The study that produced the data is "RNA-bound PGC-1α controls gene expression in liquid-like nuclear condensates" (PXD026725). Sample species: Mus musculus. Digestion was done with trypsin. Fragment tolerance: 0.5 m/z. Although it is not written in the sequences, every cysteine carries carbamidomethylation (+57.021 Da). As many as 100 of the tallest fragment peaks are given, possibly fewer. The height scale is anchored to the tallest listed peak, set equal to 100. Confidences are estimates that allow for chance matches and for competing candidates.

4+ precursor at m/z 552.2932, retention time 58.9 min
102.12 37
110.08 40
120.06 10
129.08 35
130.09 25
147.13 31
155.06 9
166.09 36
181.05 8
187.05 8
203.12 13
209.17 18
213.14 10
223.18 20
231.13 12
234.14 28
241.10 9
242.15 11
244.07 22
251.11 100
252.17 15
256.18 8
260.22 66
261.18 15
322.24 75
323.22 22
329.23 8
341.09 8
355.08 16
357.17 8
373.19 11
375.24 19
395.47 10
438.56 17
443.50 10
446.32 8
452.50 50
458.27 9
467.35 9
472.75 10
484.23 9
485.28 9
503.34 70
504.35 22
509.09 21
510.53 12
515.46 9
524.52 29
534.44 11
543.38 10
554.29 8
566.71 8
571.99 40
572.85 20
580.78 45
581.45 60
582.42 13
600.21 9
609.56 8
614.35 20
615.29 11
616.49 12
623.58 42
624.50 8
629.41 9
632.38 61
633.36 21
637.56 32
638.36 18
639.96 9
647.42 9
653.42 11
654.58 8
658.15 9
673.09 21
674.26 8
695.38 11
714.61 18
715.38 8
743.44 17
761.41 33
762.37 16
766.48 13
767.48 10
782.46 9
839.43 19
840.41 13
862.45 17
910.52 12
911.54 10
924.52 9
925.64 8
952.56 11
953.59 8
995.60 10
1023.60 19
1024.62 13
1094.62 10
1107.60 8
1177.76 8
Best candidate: IHAPLFSHISGIATEEGADLK, very strong, 99%
Modifications: none; Elemental formula: C99H156N26O31; Calculated monoisotopic mass: 2205.1430 Da; Intensity explained: 47%; Bonds covered: 14 of 20; Protein: Microtubule-associated protein (Map4, A0A0G2JFH2); Position in protein: 597-617; Protein's organism: Mus musculus; Precursor neutral mass: 2205.144 Da
Fragment ions: y1 (147.13); y2 (260.22); y3 (375.24); y4 (446.32); y5 (503.34); y6 (632.38); y7 (761.41); y8 (862.45); b2 (251.11); b3 (322.24); b7 (766.48); b8^2+ (452.50); b11^2+ (580.78); b12^2+ (637.56); b13^2+ (673.09); y1-H2O (129.08); y3-H2O (357.17); y6-H2O (614.35); b11-H2O^2+ (571.99); b14-H2O^2+ (714.61); a2 (223.18); b10-H2O^2+ or y11-H2O^2+ (543.38); H immonium (110.08); F immonium (120.06); y5 M+1 (504.35); y6 M+1 (633.36); y7 M+1 (762.37)